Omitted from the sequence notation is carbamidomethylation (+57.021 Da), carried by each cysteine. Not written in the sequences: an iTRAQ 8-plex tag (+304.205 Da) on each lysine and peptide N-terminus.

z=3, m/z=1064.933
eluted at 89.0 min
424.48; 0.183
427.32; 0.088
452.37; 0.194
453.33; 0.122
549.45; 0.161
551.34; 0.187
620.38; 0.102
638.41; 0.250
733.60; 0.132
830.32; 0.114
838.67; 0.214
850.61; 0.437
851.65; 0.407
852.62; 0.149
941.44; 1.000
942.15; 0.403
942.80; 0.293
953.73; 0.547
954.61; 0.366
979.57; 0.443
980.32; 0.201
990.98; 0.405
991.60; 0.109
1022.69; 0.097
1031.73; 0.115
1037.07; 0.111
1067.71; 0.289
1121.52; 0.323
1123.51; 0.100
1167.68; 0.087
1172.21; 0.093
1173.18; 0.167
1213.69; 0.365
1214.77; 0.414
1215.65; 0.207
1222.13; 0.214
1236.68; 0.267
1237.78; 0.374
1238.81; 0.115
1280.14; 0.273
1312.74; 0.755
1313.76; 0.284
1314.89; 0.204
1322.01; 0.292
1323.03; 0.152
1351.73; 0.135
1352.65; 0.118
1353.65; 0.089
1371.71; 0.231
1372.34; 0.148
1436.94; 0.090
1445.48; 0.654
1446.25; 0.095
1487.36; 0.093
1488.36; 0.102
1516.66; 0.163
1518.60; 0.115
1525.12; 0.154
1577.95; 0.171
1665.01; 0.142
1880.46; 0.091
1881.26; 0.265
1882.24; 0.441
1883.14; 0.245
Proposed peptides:
1. FVSISDLFVPKDLGTDSQIFISR	0.99
PTMs: only the fixed ones
Elemental formula: C133[13C]14H234N34[15N]2O42
Monoisotopic mass: 3191.7692 Da
Share of listed intensity explained: 47%
Bond coverage: 13 of 22
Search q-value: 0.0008
From protein: Rab GDP dissociation inhibitor beta (Gdi2, P50399)
Protein positions: 380-402
Order not fixed by the main ion series: L7-F8, P10-K11, G14-D16, S17-Q18, I19-R23
Matched peaks: 941.44: y14++, 1312.74: b9, 953.73: b6, 979.57: b12++, 850.61: y7, 990.98: y15++, 954.61: b6 M+1, 1213.69: b8, 1322.01: y21++, 1313.76: b9 M+1, 1280.14: b18++, 1236.68: y11, 638.41: b3, 1371.71: y22++, 1222.13: y19++, 838.67: b5, 452.37: b1, 551.34: b2, 1351.73: y12, 1352.65: y12 M+1, 620.38: b3-H2O, 1123.51: y10, 1172.21: b16++

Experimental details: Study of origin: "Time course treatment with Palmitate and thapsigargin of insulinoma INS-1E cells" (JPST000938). The sample originates from Rattus rattus. Sample conditions: material: INS-1E insulinoma cells; strain: INS-1E. Peptides were generated by digestion with trypsin. Run on LTQ Orbitrap Velos, fragmented with CID. Fragment tolerance: 0.5 m/z.